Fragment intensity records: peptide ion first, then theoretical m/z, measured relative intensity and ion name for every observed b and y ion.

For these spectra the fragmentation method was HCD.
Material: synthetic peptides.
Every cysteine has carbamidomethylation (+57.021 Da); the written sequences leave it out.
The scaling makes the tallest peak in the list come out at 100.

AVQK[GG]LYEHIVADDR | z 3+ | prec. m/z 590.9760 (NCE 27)
171.113 33 b2
175.119 13 y1
290.146 53 y2
299.171 15 b3
405.173 6 y3
413.214 15 y7++
476.210 28 y4
477.736 8 y8++
541.309 8 b4
542.283 13 b8++
559.267 33 y9++
575.278 63 y5
598.825 10 b9++
615.809 40 y10++
648.359 6 b10++
654.393 7 b5
688.362 25 y6
736.878 100 y11++
741.391 7 b12++
800.908 99 y12++
825.421 10 y7
850.442 5 y13++
946.499 3 b7
1083.558 3 b8
1117.527 8 y9
1196.642 2 b9
1230.611 5 y10

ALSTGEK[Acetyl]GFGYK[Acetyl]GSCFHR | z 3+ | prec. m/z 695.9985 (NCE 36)
175.119 35 y1
185.128 35 b2
272.160 2 b3
312.178 14 y2
459.246 13 y3
467.222 14 y7++
548.753 3 y8++
577.280 3 b11++
619.277 12 y4
679.309 10 y11++
706.309 13 y5
763.330 100 y6
933.436 52 y7
951.434 3 y16++
1096.499 15 y8
1153.521 48 y9
1300.589 10 y10
1357.611 42 y11

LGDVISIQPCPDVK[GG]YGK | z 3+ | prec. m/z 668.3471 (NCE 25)
147.113 2 y1
171.113 8 b2
204.134 6 y2
286.140 36 b3
367.198 8 y3
385.208 34 b4
460.745 15 y7++
498.292 19 b5
540.761 4 y8++
585.324 14 b6
589.287 94 y9++
609.336 10 y4
653.316 14 y10++
698.408 6 b7
708.404 6 y5
709.858 4 y11++
753.375 19 y12++
809.917 27 y13++
823.431 3 y6
826.467 11 b8
859.451 4 y14++
916.964 5 y15++
920.484 70 y7
945.475 12 y16++
1080.514 6 y8
1083.550 1 b10
1177.567 100 y9
1305.626 3 y10
1505.742 2 y12

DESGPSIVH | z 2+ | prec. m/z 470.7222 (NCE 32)
156.077 93 y1
245.077 100 b2
255.145 78 y2
276.661 44 y5++
305.171 8 y6++
332.109 8 b3
348.687 2 y7++
368.229 12 y3
389.130 1 b4
455.261 22 y4
552.314 44 y5
609.336 44 y6
696.367 84 y7

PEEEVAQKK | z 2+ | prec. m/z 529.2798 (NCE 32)
147.113 77 y1
227.103 100 b2
275.208 34 y2
356.145 28 b3
403.266 10 y3
474.303 29 y4
480.753 9 y8++
485.188 24 b4
573.372 26 y5
584.256 16 b5
655.293 9 b6
702.414 28 y6
783.352 6 b7
831.457 96 y7
960.500 79 y8

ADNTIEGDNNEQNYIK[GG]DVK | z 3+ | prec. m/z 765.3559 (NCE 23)
147.113 4 y1
187.071 5 b2
246.181 10 y2
301.114 6 b3
361.208 7 y3
402.162 21 b4
515.246 12 b5
561.301 2 y8++
603.346 8 y4
644.289 6 b6
682.844 1 y10++
716.430 8 y5
739.865 4 y11++
797.379 5 y12++
825.890 44 y13++
879.493 6 y6
890.411 100 y14++
946.953 48 y15++
993.536 9 y7
997.477 18 y16++
1024.943 2 b17++
1054.498 8 y17++
1112.012 1 y18++
1121.595 5 y8
1250.638 2 y9

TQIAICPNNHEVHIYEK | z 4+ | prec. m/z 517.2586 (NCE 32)
147.113 8 y1
230.114 48 b2
276.155 10 y2
343.198 10 b3
394.719 2 y6++
414.235 17 b4
439.219 20 y3
460.562 12 y11+++
513.905 8 y12+++
527.319 6 b5
527.769 5 y8++
543.272 3 b14+++
552.303 9 y4
584.791 5 y9++
641.812 10 y10++
689.362 9 y5
690.339 100 y11++
770.354 23 y12++
788.430 5 y6
826.896 6 y13++
862.415 9 y14++
917.473 5 y7
1054.532 3 y8
1168.575 3 y9
1379.670 2 y11

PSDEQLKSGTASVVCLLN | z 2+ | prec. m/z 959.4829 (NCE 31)
133.061 47 y1
185.092 17 b2
246.145 51 y2
300.119 44 b3
359.229 15 y3
429.162 34 b4
519.260 35 y4
557.220 90 b5
601.288 27 b12++
650.823 54 b13++
670.304 100 b6
700.357 39 b14++
780.372 62 b15++
798.399 48 b7
885.431 22 b8
942.453 27 b9
1043.500 18 b10
1114.537 33 b11
1201.570 26 b12
1300.638 57 b13
1399.706 50 b14